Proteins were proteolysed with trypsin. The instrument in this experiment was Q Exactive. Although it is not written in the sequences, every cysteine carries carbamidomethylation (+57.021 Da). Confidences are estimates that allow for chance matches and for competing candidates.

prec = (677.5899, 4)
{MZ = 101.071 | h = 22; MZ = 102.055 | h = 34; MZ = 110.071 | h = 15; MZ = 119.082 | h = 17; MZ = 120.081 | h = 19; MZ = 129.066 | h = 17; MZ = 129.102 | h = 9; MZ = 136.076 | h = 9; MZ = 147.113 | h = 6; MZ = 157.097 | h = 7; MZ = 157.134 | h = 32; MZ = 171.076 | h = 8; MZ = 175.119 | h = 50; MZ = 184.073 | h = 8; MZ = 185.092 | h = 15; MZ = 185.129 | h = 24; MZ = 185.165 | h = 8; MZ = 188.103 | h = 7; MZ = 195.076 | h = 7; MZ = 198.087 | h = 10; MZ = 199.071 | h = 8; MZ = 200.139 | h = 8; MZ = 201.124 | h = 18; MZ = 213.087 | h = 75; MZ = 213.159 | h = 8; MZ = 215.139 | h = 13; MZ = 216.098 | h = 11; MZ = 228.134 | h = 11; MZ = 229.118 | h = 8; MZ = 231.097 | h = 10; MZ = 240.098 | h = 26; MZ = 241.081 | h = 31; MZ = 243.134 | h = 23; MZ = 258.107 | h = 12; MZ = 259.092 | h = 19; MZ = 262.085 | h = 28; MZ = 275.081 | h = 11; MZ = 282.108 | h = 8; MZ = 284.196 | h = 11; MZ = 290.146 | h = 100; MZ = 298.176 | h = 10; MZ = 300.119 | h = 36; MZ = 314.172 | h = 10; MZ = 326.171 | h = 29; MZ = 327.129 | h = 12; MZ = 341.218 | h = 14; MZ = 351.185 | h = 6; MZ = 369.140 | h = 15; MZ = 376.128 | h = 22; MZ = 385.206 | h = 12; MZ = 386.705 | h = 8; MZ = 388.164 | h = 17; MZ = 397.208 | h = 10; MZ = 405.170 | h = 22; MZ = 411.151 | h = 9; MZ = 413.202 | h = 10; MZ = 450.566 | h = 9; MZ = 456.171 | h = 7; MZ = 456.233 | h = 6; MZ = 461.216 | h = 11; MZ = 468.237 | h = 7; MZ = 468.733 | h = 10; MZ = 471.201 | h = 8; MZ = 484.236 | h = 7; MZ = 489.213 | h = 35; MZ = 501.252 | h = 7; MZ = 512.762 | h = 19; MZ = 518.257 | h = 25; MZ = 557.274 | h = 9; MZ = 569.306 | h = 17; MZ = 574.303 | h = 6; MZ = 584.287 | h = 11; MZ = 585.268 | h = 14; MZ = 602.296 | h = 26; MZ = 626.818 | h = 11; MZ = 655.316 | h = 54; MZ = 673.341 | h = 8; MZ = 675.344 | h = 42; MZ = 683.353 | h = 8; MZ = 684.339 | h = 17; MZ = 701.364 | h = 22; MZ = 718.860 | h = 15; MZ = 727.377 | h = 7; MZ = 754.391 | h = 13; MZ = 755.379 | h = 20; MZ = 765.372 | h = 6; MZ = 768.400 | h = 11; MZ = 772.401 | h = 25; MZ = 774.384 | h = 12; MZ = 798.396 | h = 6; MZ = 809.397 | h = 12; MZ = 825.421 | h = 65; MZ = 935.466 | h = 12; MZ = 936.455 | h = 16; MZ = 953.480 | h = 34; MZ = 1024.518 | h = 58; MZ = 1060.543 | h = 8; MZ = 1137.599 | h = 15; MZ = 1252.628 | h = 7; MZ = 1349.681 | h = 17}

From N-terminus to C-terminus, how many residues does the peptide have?
Its length is 24 residues.

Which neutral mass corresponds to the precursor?
2706.330 Da, i.e. (m/z − 1.00728) × 4.

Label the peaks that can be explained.
imm. Q at 101.071, imm. E at 102.055, imm. H at 110.071, int. SP-CO at 157.097, int. AI-CO at 157.134, y1 at 175.119, int. SP at 185.092, int. AI at 185.129, int. LV-CO at 185.165, int. QS-CO at 188.103, int. QS-H2O at 198.087, int. NL-CO at 200.139, int. DI-CO at 201.124, int. PD at 213.087, int. LV at 213.159, int. IE-CO at 215.139, int. QS at 216.098, int. NL at 228.134, int. DI at 229.118, int. EE-CO at 231.097, int. EQ-H2O at 240.098, int. EE-H2O at 241.081, int. IE at 243.134, int. EQ at 258.107, int. EE at 259.092, b2 at 262.085, int. CN at 275.081, int. SPD-H2O at 282.108, int. LVA at 284.196, y2 at 290.146, int. SPD at 300.119, int. AIE at 314.172, int. PDI at 326.171, int. NLL at 341.218, b3 at 376.128, int. CNL at 388.164, int. PDIA at 397.208, y3 at 405.170, int. SPDI at 413.202, y12 3+ at 450.566, a4 at 461.216, y8-H2O 2+ at 468.237, y8-NH3 2+ at 468.733, b4-H2O at 471.201, b4 at 489.213, int. CNLL at 501.252, y9 2+ at 512.762, y4 at 518.257, y10 2+ at 569.306, a5 at 574.303, b5-H2O at 584.287, b5-NH3 at 585.268, b5 at 602.296, y11 2+ at 626.818, y5 at 655.316, y12 2+ at 675.344, b6-H2O at 683.353, b6-NH3 at 684.339, b6 at 701.364, y13 2+ at 718.860, b7-H2O at 754.391, b7-NH3 at 755.379, y6 at 768.400, b7 at 772.401, y7 at 825.421, y8-H2O at 935.466, y8-NH3 at 936.455, y8 at 953.480, y9 at 1024.518, y10 at 1137.599, y11 at 1252.628, y12 at 1349.681

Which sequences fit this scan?
TCNLLVAIEEQSPDIAQGLHLDDR, firm, 99%

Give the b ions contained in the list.
b2, b3, b4, b5, b6 and b7.

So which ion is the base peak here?
m/z 290.146 corresponds to y2, i.e. the last 2 residues (DR), charge 1+.

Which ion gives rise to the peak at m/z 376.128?
The annotation at m/z 376.128 is b3, which stands for the first 3 residues (TCN), charge 1+.